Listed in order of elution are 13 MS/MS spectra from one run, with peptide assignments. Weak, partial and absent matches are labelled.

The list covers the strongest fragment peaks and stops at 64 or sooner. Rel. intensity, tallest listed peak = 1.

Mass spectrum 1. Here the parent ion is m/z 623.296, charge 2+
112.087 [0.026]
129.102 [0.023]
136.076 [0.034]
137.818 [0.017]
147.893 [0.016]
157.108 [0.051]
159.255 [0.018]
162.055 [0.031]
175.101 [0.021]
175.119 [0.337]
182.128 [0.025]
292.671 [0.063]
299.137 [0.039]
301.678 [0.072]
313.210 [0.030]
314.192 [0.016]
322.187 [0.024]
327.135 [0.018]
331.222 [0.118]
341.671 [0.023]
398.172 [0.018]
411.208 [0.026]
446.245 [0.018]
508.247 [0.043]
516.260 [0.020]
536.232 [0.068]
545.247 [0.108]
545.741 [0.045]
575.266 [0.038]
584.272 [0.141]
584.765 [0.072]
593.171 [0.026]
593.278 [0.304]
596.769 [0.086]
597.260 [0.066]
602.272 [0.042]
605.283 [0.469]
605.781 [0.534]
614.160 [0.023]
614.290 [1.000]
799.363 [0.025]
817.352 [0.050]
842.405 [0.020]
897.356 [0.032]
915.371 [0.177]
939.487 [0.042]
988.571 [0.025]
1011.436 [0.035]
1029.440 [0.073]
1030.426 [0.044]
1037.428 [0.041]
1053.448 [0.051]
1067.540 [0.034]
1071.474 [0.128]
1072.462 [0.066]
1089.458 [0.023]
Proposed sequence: YYAMDRDRR
Probability correct: 0.70
Ion assignments:
- 614.290: p-H2O++
- 175.119: y1
- 915.371: b7
- 1071.474: b8
- 331.222: y2
- 301.678: y4++
- 536.232: b8++
- 292.671: y4-H2O++
- 157.108: y1-H2O
- 1053.448: b8-H2O
- 299.137: a2
- 136.076: imm Y
- 897.356: b7-H2O
- 313.210: y2-H2O
- 112.087: imm R-NH3
- 446.245: y3
- 327.135: b2
- 398.172: b3
- 314.192: y2-NH3

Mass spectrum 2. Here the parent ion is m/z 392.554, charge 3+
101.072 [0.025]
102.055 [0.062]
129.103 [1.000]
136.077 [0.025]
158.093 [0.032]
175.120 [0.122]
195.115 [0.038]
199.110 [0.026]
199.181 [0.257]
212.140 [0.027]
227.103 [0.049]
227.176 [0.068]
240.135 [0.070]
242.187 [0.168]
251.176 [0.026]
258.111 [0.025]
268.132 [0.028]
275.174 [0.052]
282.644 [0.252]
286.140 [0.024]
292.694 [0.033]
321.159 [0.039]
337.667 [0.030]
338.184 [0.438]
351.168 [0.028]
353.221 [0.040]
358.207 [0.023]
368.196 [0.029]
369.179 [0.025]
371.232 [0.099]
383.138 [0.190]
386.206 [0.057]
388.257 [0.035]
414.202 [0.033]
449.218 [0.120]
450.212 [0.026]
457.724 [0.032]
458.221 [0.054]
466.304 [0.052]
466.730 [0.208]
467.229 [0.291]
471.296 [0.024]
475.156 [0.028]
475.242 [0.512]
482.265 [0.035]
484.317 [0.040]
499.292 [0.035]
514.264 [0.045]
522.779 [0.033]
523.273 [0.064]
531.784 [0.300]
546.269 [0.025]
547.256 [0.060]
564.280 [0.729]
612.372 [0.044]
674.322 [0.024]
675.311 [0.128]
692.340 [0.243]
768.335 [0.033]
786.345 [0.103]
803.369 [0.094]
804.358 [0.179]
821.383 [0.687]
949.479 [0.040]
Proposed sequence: unidentified

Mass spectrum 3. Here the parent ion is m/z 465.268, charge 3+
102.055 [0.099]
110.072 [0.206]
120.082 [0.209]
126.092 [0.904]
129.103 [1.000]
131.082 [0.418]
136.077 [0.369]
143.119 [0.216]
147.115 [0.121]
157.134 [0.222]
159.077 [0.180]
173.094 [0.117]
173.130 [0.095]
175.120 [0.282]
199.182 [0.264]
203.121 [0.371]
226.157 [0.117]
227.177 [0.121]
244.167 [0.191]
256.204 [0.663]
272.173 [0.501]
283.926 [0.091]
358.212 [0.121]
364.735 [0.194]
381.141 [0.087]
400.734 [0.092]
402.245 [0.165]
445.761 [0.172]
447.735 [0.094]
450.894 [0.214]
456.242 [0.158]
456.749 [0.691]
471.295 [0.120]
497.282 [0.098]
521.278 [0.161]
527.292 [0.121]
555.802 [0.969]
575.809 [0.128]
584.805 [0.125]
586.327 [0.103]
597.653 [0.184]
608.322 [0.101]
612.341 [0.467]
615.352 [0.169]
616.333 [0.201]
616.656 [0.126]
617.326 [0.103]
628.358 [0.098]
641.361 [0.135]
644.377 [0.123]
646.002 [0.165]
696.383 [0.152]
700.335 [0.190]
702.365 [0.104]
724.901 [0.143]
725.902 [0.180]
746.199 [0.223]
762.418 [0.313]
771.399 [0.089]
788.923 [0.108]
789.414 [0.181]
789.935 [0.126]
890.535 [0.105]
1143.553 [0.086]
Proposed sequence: K[Acetyl]LGYKFEKNPK
Probability correct: 0.99
Theoretical neutral mass: 1392.7765 Da | Share of listed intensity explained: 44%
Ion assignments:
- 129.103: y1-H2O
- 555.802: y9++
- 126.092: imm K(ac)-NH3
- 256.204: a2
- 612.341: y10++
- 136.077: imm Y
- 762.418: y6
- 143.119: a1
- 120.082: imm F
- 244.167: y2
- 445.761: y7++
- 615.352: y5
- 575.809: b9++
- 147.115: y1
- 527.292: y8++
- 358.212: y3
- 226.157: y2-H2O
- 102.055: imm E

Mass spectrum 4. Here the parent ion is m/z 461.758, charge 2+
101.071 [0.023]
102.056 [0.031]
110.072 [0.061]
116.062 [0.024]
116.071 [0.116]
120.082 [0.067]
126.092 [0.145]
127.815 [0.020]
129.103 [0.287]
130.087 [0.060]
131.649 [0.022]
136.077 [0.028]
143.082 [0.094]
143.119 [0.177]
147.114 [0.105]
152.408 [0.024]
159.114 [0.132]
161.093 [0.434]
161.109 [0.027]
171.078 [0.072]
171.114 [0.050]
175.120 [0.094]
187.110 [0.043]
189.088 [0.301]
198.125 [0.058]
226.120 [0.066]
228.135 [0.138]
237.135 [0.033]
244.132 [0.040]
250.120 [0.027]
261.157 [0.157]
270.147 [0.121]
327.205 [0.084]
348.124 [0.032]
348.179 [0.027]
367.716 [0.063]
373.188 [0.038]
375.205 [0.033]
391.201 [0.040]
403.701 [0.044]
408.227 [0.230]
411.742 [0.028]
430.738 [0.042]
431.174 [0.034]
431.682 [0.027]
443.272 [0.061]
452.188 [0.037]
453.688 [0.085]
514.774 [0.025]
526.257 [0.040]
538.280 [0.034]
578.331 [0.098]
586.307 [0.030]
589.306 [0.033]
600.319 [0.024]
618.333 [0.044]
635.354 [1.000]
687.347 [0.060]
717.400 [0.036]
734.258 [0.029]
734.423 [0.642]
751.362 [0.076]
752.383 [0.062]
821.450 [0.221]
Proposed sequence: TSVGK[Acetyl]FNK
Probability correct: 0.99
Theoretical neutral mass: 921.4920 Da | Share of listed intensity explained: 74%
Ion assignments:
- 635.354: y5
- 734.423: y6
- 161.093: a2
- 189.088: b2
- 129.103: y1-H2O
- 408.227: y3
- 821.450: y7
- 143.119: imm K(ac)
- 261.157: y2
- 126.092: imm K(ac)-NH3
- 228.135: int. GK[Acetyl]
- 159.114: int. SV-CO
- 270.147: b3-H2O
- 147.114: y1
- 578.331: y4
- 327.205: int. VGK[Acetyl]
- 171.078: b2-H2O
- 120.082: imm F
- 367.716: y6++
- 130.087: y1-NH3
- 618.333: y5-NH3
- 187.110: int. SV
- 391.201: y3-NH3
- 244.132: y2-NH3
- 717.400: y6-NH3
- 375.205: int. GK[Acetyl]F

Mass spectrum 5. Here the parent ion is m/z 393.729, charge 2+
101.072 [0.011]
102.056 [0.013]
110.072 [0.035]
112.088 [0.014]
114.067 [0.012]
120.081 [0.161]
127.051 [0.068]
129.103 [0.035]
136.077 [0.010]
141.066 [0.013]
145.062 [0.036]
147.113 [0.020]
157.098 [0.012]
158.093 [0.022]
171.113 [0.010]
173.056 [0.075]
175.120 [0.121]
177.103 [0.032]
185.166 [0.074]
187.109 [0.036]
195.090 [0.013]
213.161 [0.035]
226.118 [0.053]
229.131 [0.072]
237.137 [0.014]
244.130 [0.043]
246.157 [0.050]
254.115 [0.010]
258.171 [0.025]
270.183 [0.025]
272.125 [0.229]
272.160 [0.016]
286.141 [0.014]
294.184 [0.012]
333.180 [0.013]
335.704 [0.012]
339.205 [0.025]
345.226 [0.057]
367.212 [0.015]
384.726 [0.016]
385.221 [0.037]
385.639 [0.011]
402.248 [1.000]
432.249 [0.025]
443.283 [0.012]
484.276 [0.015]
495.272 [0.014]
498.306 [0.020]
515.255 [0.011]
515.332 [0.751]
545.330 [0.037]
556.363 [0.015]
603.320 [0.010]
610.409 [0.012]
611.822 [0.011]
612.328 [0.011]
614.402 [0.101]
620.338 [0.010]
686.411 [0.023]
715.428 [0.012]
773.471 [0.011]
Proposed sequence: GDVLGVAR
Probability correct: 0.95
Theoretical neutral mass: 785.4396 Da | Share of listed intensity explained: 76%
Ion assignments:
- 402.248: y4
- 515.332: y5
- 272.125: b3
- 175.120: y1
- 614.402: y6
- 173.056: b2
- 185.166: int. VL-CO
- 229.131: y2-NH3
- 345.226: y3
- 246.157: y2
- 244.130: a3
- 145.062: a2
- 213.161: int. VL
- 129.103: int. GV-CO
- 258.171: y5++
- 270.183: int. VLG
- 158.093: y1-NH3
- 498.306: y5-NH3
- 384.726: p-H2O++
- 112.088: imm R-NH3
- 157.098: int. GV
- 171.113: int. LG
- 254.115: b3-H2O

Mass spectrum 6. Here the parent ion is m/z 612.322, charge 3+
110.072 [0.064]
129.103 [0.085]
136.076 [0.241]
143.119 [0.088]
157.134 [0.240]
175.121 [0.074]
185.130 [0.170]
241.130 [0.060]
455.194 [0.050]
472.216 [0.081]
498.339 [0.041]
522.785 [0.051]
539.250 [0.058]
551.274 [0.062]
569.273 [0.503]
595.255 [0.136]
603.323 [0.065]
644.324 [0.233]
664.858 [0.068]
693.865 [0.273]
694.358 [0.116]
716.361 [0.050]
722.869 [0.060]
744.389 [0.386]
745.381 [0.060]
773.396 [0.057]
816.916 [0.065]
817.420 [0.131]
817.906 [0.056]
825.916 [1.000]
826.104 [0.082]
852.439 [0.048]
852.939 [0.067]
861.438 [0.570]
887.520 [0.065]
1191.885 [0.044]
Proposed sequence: IAYTVNEQTENIGARR
Probability correct: 0.90
Theoretical neutral mass: 1833.9333 Da | Share of listed intensity explained: 63%
Ion assignments:
- 825.916: y14++
- 861.438: y15++
- 744.389: y13++
- 693.865: y12++
- 136.076: imm Y
- 157.134: a2
- 644.324: y11++
- 185.130: b2
- 175.121: y1
- 852.939: y15-H2O++ isotope
- 816.916: y14-H2O++
- 773.396: b7-H2O
- 522.785: y9++
- 852.439: y15-H2O++

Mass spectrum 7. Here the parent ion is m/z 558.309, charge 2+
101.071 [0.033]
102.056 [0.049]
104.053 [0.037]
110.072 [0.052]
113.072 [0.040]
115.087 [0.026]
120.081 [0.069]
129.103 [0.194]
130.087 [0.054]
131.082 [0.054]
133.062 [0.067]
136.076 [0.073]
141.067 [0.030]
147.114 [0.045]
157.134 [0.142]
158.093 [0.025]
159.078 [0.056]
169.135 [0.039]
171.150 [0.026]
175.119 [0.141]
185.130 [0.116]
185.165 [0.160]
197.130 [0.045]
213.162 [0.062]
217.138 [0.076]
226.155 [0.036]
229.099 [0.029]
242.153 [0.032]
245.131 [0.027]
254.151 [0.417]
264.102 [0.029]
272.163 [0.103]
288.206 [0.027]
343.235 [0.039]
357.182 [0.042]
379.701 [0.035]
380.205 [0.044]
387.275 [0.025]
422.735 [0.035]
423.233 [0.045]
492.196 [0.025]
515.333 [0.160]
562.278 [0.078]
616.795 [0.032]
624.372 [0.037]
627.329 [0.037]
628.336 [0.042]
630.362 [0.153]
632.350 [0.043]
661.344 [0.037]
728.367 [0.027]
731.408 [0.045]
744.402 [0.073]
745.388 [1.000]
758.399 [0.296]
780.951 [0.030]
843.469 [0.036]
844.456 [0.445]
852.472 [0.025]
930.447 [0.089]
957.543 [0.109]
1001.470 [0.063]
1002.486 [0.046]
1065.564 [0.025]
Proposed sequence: GTLVNDEVLR
Probability correct: 0.85
Theoretical neutral mass: 1114.5982 Da | Share of listed intensity explained: 49%
Ion assignments:
- 745.388: y6
- 844.456: y7
- 254.151: b3-H2O
- 185.165: int. LV-CO
- 175.119: y1
- 957.543: y8
- 272.163: b3
- 213.162: int. LV
- 159.078: b2
- 131.082: a2
- 102.056: imm E
- 422.735: y7++
- 141.067: b2-H2O
- 728.367: y6-NH3
- 288.206: y2
- 158.093: y1-NH3
- 387.275: y3

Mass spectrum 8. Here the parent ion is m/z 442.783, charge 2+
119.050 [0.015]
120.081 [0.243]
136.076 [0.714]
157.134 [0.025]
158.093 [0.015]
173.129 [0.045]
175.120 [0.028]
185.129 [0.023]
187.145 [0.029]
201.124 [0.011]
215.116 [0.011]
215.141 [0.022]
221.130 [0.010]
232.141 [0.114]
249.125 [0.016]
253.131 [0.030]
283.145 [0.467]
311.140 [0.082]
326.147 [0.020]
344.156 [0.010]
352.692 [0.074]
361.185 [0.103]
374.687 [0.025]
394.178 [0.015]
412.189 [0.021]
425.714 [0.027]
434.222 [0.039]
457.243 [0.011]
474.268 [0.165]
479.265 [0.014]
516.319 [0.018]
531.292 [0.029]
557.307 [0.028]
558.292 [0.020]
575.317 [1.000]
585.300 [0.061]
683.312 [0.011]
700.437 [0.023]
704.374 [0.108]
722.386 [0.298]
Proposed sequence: LAALDLIR
Probability correct: 0.25
Ion assignments:
- 175.120: y1
- 157.134: a2
- 700.437: y6
- 185.129: b2
- 516.319: y4
- 158.093: y1-NH3
Probable co-eluting peptide: YFTLEGR (2+, m/z 443.23): y2 232.141, b2 311.140, y3 361.185, b3 412.189, y4 474.268, y5 575.317, y6 722.386

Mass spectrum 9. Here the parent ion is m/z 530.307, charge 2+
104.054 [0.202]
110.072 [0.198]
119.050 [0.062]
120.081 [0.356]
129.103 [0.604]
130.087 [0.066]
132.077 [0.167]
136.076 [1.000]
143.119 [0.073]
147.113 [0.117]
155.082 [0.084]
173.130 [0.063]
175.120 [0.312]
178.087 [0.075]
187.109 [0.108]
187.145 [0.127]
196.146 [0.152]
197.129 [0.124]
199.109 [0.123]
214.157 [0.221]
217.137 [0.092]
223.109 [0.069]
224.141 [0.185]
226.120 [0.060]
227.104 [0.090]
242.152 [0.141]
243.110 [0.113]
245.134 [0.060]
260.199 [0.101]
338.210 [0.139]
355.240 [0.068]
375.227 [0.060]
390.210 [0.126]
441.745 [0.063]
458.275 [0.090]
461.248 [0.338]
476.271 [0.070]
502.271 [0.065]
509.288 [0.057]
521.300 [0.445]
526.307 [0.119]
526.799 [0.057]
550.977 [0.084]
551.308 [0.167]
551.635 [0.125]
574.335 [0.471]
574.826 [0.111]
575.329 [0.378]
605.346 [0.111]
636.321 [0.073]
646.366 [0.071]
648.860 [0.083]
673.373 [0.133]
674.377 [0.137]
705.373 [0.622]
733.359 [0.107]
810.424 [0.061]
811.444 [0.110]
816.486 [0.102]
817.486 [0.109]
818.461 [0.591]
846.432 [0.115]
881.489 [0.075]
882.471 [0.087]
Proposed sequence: QLIMLASQR
Probability correct: 0.90
Theoretical neutral mass: 1058.5906 Da | Share of listed intensity explained: 36%
Ion assignments:
- 705.373: y6
- 818.461: y7
- 574.335: y5
- 521.300: p-H2O++
- 461.248: y4
- 175.120: y1
- 214.157: a2
- 104.054: imm M
- 224.141: b2-H2O
- 242.152: b2
- 338.210: b3-NH3
- 390.210: y3
- 355.240: b3

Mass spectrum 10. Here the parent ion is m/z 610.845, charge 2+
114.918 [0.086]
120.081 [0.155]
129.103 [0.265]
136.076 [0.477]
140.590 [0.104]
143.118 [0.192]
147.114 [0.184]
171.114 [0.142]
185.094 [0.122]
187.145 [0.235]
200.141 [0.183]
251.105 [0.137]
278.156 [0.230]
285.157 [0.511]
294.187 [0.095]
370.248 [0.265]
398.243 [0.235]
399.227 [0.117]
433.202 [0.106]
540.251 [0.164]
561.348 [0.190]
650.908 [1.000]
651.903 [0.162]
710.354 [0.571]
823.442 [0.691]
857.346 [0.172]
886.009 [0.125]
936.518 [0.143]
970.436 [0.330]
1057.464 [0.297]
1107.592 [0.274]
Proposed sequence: unidentified

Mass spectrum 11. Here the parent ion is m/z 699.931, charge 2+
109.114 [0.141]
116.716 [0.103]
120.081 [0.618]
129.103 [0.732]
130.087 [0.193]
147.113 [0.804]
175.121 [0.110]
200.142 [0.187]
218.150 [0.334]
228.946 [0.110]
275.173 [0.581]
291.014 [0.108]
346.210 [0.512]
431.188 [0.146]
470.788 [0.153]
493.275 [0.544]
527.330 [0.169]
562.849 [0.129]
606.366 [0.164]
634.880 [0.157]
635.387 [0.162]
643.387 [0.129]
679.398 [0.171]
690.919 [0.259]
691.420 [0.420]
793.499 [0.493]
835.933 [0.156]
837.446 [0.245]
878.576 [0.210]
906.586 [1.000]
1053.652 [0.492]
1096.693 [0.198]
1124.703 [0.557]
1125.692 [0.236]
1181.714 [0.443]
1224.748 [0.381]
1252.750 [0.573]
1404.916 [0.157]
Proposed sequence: unknown

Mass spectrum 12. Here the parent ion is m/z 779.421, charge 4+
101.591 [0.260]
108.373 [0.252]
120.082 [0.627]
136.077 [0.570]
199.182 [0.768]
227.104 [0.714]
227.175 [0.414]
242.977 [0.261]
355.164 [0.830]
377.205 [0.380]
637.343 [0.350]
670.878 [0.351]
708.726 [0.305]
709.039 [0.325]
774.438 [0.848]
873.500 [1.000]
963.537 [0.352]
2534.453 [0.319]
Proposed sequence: LIYLDATQFHPTGVAFPEQIVGQLVTEK
Probability correct: 0.60
Ion assignments:
- 873.500: y8
- 774.438: y7
- 355.164: int. PEQ
- 199.182: a2
- 227.104: int. PE
- 120.082: imm F
- 136.077: imm Y
- 227.175: b2
- 377.205: y3
- 670.878: y12++

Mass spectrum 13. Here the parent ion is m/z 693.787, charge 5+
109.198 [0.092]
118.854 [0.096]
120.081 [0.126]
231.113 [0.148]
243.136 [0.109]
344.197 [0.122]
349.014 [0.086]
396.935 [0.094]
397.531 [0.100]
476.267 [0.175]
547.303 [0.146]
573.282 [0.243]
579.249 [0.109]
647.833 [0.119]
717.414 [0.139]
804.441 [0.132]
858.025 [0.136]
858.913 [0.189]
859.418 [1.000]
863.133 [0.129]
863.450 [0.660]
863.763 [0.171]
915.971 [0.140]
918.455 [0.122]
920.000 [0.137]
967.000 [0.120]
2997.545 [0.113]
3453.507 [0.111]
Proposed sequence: no reliable match

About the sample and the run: Sample: Desulfofundulus sp. TPOSR. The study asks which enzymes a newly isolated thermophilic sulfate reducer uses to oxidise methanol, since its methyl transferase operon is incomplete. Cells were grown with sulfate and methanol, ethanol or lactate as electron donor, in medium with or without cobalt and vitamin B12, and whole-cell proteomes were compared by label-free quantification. Sample conditions: strain: TPOSR (DSM 110707); genome: GCF_011393055.1; material: cells; treatment: lactate (20 mM) as electron donor; time: mid-exponential phase. The protease used was trypsin. Mass spectrometer: Orbitrap Exploris 480. Fragmentation method: HCD.